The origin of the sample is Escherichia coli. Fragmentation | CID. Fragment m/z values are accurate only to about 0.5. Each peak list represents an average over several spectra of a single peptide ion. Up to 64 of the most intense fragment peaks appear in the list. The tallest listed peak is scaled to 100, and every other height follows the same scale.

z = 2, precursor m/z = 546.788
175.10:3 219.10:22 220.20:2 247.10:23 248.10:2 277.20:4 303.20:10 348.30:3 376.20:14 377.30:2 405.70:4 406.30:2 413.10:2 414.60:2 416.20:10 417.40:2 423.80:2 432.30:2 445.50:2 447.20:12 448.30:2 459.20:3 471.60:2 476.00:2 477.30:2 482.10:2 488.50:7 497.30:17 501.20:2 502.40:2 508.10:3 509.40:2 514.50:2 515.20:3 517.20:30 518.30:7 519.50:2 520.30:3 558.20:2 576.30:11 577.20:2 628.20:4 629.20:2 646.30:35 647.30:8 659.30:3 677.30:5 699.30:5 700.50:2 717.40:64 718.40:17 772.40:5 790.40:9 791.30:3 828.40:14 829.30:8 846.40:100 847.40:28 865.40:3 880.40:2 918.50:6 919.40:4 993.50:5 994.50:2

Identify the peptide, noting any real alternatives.
VFEAETLQR 0.99

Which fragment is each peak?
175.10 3 y1
219.10 22 a2
220.20 2 ?
247.10 23 b2
248.10 2 ?
277.20 4 ?
303.20 10 y2
348.30 3 a3
376.20 14 b3
377.30 2 b3 iso1
405.70 4 ?
406.30 2 ?
413.10 2 ?
414.60 2 ?
416.20 10 y3
417.40 2 y3 iso1
423.80 2 ?
432.30 2 ?
445.50 2 ?
447.20 12 b4
448.30 2 b4 iso1
459.20 3 ?
471.60 2 ?
476.00 2 ?
477.30 2 ?
482.10 2 ?
488.50 7 ?
497.30 17 y8++
501.20 2 ?
502.40 2 ?
508.10 3 ?
509.40 2 ?
514.50 2 ?
515.20 3 ?
517.20 30 y4
518.30 7 y4 iso1
519.50 2 ?
520.30 3 ?
558.20 2 b5-H2O
576.30 11 b5
577.20 2 b5 iso1
628.20 4 ?
629.20 2 ?
646.30 35 y5
647.30 8 y5 iso1
659.30 3 b6-H2O
677.30 5 b6
699.30 5 y6-H2O
700.50 2 ?
717.40 64 y6
718.40 17 y6 iso1
772.40 5 b7-H2O
790.40 9 b7
791.30 3 b7 iso1
828.40 14 y7-H2O
829.30 8 y7-H2O iso1
846.40 100 y7
847.40 28 y7 iso1
865.40 3 ?
880.40 2 ?
918.50 6 b8
919.40 4 b8 iso1
993.50 5 y8
994.50 2 y8 iso1

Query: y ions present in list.
y1, y2, y3, y4, y5, y6, y7 and y8.

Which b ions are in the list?
b2, b3, b4, b5, b6, b7 and b8.